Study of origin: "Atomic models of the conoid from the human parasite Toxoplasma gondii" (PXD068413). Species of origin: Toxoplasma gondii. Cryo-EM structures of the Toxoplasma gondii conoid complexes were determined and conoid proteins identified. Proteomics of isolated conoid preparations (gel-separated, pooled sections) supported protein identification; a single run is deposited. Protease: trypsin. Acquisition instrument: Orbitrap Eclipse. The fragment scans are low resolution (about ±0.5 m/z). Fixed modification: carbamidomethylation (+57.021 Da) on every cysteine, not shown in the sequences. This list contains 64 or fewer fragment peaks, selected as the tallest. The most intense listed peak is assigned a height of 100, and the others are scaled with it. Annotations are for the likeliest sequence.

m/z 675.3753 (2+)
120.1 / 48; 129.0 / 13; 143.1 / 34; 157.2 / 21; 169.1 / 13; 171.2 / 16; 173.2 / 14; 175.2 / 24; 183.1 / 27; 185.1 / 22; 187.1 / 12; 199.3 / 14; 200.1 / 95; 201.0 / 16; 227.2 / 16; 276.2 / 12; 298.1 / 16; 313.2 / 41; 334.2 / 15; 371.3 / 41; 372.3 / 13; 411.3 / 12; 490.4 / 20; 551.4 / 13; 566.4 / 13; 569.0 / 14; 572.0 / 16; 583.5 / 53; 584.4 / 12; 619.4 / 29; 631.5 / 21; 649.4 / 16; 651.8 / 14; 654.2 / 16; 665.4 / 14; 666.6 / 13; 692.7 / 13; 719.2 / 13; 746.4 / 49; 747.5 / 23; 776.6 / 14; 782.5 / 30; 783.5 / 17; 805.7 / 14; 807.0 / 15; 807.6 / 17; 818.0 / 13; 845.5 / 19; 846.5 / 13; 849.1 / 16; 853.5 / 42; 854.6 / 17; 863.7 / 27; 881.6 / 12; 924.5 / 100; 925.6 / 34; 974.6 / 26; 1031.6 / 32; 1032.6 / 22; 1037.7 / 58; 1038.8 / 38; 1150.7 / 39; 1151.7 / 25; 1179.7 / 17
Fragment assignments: 175.2 y1 +R, 276.2 y2 +T, 490.4 y4 +TL, 619.4 y5 +E, 782.5 y6 +Y, 853.5 y7 +A, 924.5 y8 +A, 1037.7 y9 +I, 1150.7 y10 +I, 200.1 b2 +AQ, 313.2 b3 +I, 157.2 y1-18, 371.3 y3-18, 183.1 b2-17, 551.4 b6-17, 783.5 y6 iso1, 854.6 y7 iso1, 925.6 y8 iso1, 1038.8 y9 iso1, 1151.7 y10 iso1
Top hit: AQIIAAYETLTR
Probability correct: 0.99
Modifications: none
Precursor error: +0.7 ppm
Share of listed intensity explained: 47%
Cleavages seen: 9 of 11
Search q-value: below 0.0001
Source protein: tRNA carboxymethyluridine synthase (ELP3, A0A125YMC0)
Location: 175-186
Neutral mass: 1348.736 Da